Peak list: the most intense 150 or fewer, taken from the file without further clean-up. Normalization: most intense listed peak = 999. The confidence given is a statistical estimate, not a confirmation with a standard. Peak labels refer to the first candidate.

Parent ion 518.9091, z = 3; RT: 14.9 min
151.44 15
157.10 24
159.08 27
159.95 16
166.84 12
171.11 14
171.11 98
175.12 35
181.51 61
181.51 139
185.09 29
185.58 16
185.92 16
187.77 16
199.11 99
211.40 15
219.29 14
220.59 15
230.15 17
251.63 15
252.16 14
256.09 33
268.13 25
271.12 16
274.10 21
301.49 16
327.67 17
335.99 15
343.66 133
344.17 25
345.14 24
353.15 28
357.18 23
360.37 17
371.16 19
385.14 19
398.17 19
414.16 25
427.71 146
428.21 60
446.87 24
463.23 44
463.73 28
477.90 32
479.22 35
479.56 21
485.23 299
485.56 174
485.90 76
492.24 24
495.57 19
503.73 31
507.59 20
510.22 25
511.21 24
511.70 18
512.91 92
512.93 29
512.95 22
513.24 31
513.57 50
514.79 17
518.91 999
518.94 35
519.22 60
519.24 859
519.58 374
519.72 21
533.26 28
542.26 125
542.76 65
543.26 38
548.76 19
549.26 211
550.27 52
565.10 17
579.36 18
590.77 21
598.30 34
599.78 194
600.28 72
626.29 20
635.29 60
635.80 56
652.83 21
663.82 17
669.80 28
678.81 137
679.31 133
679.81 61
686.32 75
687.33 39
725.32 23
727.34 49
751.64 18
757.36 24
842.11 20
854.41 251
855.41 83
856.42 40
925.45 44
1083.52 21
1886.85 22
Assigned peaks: y_1 175.12; y_4 492.24; y_5 549.26; y_6 686.32; y_6 2+ 343.66; y_7 757.36; y_8 854.41; y_8 2+ 427.71; y_9 925.45; y_9 2+ 463.23; y_11 1083.52; y_11 2+ 542.26; y_12 2+ 599.78; y_13 2+ 635.29; y_14 2+ 678.81; y_15 2+ 727.34; y_15 3+ 485.23; b_2 199.11; b_4 357.18; b_11 2+ 503.73; b_14 2+ 626.29; y_11-H2O 2+ 533.26; y_12-H2O 2+ 590.77; y_14-H2O 2+ 669.80; b_3-H2O 268.13; b_6-H2O 511.21; a_2 171.11; parent-H2O 3+ 512.91; parent 3+ 518.91; internal PS-CO 157.10; internal SA 159.08; internal PS 185.09; internal SAD-H2O 256.09; internal SAD 274.10; internal ADGT 345.14; internal PSAD 371.16; y_6 2+ iso1 344.17; y_8 2+ iso1 428.21; y_9 2+ iso1 463.73; y_15 3+ iso1 485.56; y_15 3+ iso2 485.90; parent-H2O 3+ iso1 513.24; parent-H2O 3+ iso2 513.57; parent 3+ iso1 519.24; parent 3+ iso2 519.58; y_11 2+ iso1 542.76; y_11 2+ iso2 543.26; y_5 iso1 550.27; y_12 2+ iso1 600.28; y_13 2+ iso1 635.80; y_14 2+ iso1 679.31; y_14 2+ iso2 679.81; y_6 iso1 687.33; y_8 iso1 855.41; y_8 iso2 856.42
Peptide candidates:
  TPSADGTAPAHGSTER [firm]
PTMs: none | Formula: C62H99N21O26 | Explained intensity: 83% | Backbone bonds with an ion: 13 of 15 | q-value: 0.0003 | Source protein: RNA polymerase I-specific transcription initiation factor RRN3 (CHLRE_03g207950v5, A0A2K3DYV6) | Protein positions: 523-538 | Measured neutral mass: 1553.705 Da | Order not shown by the fragments: G6-T7, S13-T14

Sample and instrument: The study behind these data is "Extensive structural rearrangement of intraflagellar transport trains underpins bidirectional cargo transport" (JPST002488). Origin (species): Chlamydomonas reinhardtii. Recorded for this sample: strain: CC-4422 (dhc1b-3, mt+); genotype: dhc1b-3 temperature-sensitive dynein-2 heavy chain mutant; material: cilia; treatment: 34 °C for 10 hours, in situ DSSO cross-linking; medium: Tris-acetate-phosphate (TAP); extract: DSSO cross-linked peptides, size exclusion chromatography fraction; fraction: SEC B12. The proteins underwent trypsin digestion. The peptides were measured on Orbitrap Eclipse.